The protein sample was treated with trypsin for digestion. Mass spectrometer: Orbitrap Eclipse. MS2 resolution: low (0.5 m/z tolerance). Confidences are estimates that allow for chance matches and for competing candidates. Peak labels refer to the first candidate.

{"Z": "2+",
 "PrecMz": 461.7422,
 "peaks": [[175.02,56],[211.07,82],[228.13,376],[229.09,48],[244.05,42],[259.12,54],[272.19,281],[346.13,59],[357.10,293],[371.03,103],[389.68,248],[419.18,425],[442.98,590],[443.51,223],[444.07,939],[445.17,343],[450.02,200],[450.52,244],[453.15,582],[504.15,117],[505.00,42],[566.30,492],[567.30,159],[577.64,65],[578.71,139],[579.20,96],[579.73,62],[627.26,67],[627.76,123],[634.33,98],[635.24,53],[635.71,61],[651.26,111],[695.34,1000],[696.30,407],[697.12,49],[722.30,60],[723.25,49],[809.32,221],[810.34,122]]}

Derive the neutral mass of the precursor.
A neutral mass of 921.470 Da follows from (m/z − 1.00728) × 2.

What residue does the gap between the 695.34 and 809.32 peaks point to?
Difference 113.98, in line with asparagine (N) (residue mass 114.04).

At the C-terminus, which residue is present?
R, that is, arginine.

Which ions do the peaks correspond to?
ion	m/z
y1 +R	175.02
y2 +P	272.19
y3 +F	419.18
y4 +F	566.30
y5 +E	695.34
y6 +N	809.32
b2 +IN	228.13
b3 +E	357.10
b4 +F	504.15
b5 +F	651.26
b2-NH3	211.07
b5-NH3	634.33
precursor-H2O²⁺	453.15
b4 M+1	505.00
y4 M+1	567.30
b5-NH3 M+1	635.24
y5 M+1	696.30
y6 M+1	810.34

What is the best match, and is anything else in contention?
INEFFPR
Certainty: near certain, 99%
Alternatives: none

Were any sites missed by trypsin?
It has none.

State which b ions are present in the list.
b2, b3, b4 and b5.

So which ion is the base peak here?
m/z 695.34 is labelled y5, which refers to the last 5 residues (EFFPR), charge 1+.